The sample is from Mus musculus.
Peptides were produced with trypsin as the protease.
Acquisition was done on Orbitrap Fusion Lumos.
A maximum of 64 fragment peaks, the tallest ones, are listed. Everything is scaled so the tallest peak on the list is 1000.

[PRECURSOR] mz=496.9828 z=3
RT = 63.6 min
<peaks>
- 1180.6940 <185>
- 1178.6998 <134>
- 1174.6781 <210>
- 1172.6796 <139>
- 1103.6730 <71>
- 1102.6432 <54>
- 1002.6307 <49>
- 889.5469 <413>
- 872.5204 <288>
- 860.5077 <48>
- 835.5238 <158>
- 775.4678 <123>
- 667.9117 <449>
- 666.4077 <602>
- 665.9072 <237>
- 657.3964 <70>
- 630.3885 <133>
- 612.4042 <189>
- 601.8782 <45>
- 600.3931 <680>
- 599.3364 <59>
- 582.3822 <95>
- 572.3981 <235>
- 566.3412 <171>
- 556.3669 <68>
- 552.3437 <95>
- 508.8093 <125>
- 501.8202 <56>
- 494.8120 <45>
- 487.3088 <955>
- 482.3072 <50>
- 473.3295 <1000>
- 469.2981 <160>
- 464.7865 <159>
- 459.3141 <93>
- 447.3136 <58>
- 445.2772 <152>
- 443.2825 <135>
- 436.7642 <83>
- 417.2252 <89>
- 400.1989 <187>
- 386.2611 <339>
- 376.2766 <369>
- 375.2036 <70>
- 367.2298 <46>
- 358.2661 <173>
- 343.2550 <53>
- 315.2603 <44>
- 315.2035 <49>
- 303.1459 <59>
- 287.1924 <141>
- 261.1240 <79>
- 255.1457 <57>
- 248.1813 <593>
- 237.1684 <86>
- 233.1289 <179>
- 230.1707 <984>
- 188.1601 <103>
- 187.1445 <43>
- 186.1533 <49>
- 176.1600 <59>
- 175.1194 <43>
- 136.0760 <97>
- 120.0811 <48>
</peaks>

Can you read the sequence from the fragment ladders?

In neutral form, the 3+ precursor at m/z 496.9828 has a mass of 1487.927 Da.

Here is the y series, read from the C-terminus and starting from water plus a proton (19.018):
y1 376.2766: +357.2588 = K(+229.16)
y2 473.3295: +97.0529 = P
y? 889.5469: +416.2174 = residues not identified by this step
y? 1002.6307: +113.0838 = L/I
y? 1103.6730: +101.0423 = T
From the last y ion to the whole peptide (MH+): 385.26 = maybe R, or G + V, after taking off the terminal +229.16; order not shown

b series, N-terminal end first, starting from the mass of a proton (1.007):
b1 287.1924: +286.1851 = G with the terminal +229.16
b2 386.2611: +99.0687 = V
b3 487.3088: +101.0477 = T
b4 600.3931: +113.0843 = L/I
b6 860.5077: +260.1146 = maybe L/I + M(+15.99), or P + Y; order not shown
Remainder from the last b ion to MH+ minus water: 610.42 = residues not identified by this step

The complement of y 473.3295 lies 156.10 from b 860.5077: R

Together the steps give (+229.16)-GVTL[260.1146]RPK(+229.16), with each open stretch written as its mass. I and L are not distinguished.

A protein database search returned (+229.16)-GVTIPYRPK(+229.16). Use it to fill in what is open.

260.1146 Da is PY, whose residues add up to 260.116.
Calculated mass 1487.923 Da; observed 1487.927 Da.

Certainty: almost certain, 99%
Assigned peaks: 376.2766 y(1); 473.3295 y(2); 237.1684 y(2)^2+; 889.5469 y(5); 445.2772 y(5)^2+; 1002.6307 y(6); 501.8202 y(6)^2+; 1103.6730 y(7); 552.3437 y(7)^2+; 601.8782 y(8)^2+; 287.1924 b(1); 386.2611 b(2); 487.3088 b(3); 600.3931 b(4); 860.5077 b(6); 508.8093 b(7)^2+; 612.4042 y(3)-17; 775.4678 y(4)-17; 872.5204 y(5)-17; 436.7642 y(5)-17^2+; 469.2981 b(3)-18; 582.3822 b(4)-18; 358.2661 a(2); 459.3141 a(3); 572.3981 a(4); 233.1289 int PY-28; 261.1240 int PY; 417.2252 int PYR; 136.0760 imm Y; 230.1707 cleaved tag